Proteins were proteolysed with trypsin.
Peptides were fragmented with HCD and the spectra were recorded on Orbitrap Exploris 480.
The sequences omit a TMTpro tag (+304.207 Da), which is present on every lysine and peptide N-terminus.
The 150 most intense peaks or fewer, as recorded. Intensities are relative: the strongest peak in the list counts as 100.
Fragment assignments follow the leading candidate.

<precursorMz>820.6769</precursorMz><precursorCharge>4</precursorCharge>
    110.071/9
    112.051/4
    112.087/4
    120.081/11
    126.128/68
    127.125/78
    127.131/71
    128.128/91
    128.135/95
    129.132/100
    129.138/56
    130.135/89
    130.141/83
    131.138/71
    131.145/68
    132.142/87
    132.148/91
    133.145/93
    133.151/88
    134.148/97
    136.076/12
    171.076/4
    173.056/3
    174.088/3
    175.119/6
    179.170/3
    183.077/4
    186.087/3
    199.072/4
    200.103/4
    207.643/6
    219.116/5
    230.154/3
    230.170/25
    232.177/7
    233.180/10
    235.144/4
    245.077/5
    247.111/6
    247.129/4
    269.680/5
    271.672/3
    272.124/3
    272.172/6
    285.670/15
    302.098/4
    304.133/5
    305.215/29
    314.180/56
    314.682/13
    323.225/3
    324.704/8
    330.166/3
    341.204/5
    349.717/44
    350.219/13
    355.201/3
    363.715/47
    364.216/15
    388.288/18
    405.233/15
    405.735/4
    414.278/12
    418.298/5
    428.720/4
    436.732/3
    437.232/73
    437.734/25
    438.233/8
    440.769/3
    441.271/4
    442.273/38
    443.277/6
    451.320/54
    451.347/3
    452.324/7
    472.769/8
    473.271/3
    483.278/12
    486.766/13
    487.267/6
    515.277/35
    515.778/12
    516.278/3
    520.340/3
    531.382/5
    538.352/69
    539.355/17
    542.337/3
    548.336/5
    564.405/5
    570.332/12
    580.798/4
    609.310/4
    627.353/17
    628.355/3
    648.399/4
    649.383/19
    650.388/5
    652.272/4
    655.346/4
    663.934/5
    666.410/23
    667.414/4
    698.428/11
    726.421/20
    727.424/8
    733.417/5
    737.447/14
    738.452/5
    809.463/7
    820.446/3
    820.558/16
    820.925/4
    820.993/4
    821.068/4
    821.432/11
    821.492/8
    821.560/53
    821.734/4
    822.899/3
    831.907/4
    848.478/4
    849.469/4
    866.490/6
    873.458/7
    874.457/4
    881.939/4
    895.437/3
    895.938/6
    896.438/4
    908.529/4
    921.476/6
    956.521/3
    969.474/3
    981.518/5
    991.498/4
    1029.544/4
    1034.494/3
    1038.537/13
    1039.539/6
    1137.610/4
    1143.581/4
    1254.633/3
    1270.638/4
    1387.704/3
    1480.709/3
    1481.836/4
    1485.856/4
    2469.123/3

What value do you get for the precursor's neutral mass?
Evaluating 4 × (m/z − 1.00728) gives 3278.678 Da.

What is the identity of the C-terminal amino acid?
Lysine, K.

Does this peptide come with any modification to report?
Yes, as follows: oxidation on M5.

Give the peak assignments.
[(451.320, "y_1"), (538.352, "y_2"), (269.680, "y_2^2+"), (666.410, "y_3"), (737.447, "y_4"), (866.490, "y_5"), (981.518, "y_6"), (1038.537, "y_7"), (1137.610, "y_8"), (1387.704, "y_10"), (442.273, "b_1"), (570.332, "b_2"), (285.670, "b_2^2+"), (627.353, "b_3"), (314.180, "b_3^2+"), (726.421, "b_4"), (363.715, "b_4^2+"), (873.458, "b_5"), (437.232, "b_5^2+"), (486.766, "b_6^2+"), (1029.544, "b_7"), (515.277, "b_7^2+"), (580.798, "b_8^2+"), (609.310, "b_9^2+"), (520.340, "y_2-H2O"), (648.399, "y_3-H2O"), (649.383, "y_3-NH3"), (324.704, "y_3-H2O^2+"), (848.478, "y_5-H2O"), (849.469, "y_5-NH3"), (355.201, "b_4-NH3^2+"), (809.463, "b_5-CH4SO"), (428.720, "b_5-NH3^2+"), (908.529, "b_6-CH4SO"), (414.278, "a_1"), (542.337, "a_2"), (698.428, "a_4"), (173.056, "int(GD)"), (186.087, "int(QG)"), (200.103, "int(AQ)"), (219.116, "int(VM[+15.9949]-CO)"), (245.077, "int(DE)"), (247.111, "int(VM[+15.9949])"), (272.124, "int(VGD)"), (302.098, "int(GDE)"), (304.133, "int(GVM[+15.9949])"), (548.336, "int(KD)"), (733.417, "int(GQKD)"), (110.071, "immonium H"), (136.076, "immonium Y"), (305.215, "tag ion"), (126.128, "reporter ion"), (127.125, "reporter ion"), (127.131, "reporter ion"), (128.128, "reporter ion"), (128.135, "reporter ion"), (129.132, "reporter ion"), (129.138, "reporter ion"), (130.135, "reporter ion"), (130.141, "reporter ion"), (131.138, "reporter ion"), (131.145, "reporter ion"), (132.142, "reporter ion"), (132.148, "reporter ion"), (133.145, "reporter ion"), (133.151, "reporter ion"), (134.148, "reporter ion"), (314.682, "b_3^2+ isotope"), (364.216, "b_4^2+ isotope"), (437.734, "b_5^2+ isotope"), (438.233, "b_5^2+ 2nd isotope"), (443.277, "b_1 isotope"), (452.324, "y_1 isotope"), (487.267, "b_6^2+ isotope"), (515.778, "b_7^2+ isotope"), (516.278, "b_7^2+ 2nd isotope"), (539.355, "y_2 isotope"), (628.355, "b_3 isotope"), (650.388, "y_3-NH3 isotope"), (667.414, "y_3 isotope"), (727.424, "b_4 isotope"), (738.452, "y_4 isotope"), (874.457, "b_5 isotope"), (1039.539, "y_7 isotope")]

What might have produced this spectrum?
1. HQGVM[+15.9949]VGMGQKDSYVGDEAQSK	99%

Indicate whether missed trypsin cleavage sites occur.
Number missed: 1, directly after K11.